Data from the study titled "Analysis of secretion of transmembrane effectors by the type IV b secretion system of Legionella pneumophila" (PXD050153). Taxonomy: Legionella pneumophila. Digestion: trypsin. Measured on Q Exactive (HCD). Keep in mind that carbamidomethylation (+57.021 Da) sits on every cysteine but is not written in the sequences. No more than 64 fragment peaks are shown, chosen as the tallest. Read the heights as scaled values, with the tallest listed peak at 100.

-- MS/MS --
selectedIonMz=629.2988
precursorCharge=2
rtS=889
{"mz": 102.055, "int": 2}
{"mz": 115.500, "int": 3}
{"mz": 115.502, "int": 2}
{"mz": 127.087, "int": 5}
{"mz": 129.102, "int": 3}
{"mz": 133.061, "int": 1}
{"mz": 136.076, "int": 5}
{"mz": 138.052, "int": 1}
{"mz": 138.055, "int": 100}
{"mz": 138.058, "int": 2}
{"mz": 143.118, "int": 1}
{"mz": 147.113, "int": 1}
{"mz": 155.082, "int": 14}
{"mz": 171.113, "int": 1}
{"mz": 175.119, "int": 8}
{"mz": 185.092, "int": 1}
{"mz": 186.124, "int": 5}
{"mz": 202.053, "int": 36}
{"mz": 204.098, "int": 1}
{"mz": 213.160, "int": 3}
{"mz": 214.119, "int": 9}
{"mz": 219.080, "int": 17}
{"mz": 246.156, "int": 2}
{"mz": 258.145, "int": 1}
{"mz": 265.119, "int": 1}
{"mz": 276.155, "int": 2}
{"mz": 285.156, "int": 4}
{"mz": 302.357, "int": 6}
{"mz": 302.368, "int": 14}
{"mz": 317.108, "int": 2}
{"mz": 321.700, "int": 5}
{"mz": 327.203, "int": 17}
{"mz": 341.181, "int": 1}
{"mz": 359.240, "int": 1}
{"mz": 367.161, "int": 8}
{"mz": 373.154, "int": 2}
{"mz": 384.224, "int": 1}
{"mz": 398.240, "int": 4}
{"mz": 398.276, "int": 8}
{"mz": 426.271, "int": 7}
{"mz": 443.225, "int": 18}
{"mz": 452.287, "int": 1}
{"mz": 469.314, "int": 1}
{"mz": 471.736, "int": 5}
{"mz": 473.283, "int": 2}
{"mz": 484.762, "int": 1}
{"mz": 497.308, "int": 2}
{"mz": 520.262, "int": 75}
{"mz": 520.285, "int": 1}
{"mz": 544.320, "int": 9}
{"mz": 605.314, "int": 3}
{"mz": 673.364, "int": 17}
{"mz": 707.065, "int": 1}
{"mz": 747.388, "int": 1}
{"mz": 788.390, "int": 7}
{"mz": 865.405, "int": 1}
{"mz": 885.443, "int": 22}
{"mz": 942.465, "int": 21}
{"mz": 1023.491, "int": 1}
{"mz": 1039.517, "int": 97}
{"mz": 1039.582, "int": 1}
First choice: AM[+15.9949]PGPDEANIAR 0.99
Mods: oxidation on M2; Theoretical neutral mass: 1256.5819 Da; Error: +0.9 ppm; Bond coverage: 10 of 11; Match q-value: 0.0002; Neutral mass: 1256.583 Da; Peptide ends: one end was not made by the enzyme; Order not shown by the fragments: A1-M2
Matched peaks: E immonium at 102.055 | b2-CH4SO at 155.082 | y1 at 175.119 | b2 at 219.080 | y2 at 246.156 | y3 at 359.240 | internal-PGPD at 367.161 | b4 at 373.154 | y8^2+ at 443.225 | y9^2+ at 471.736 | y4 at 473.283 | y10^2+ at 520.262 | y5 at 544.320 | y6 at 673.364 | y7 at 788.390 | y8 at 885.443 | y9 at 942.465 | y10 at 1039.517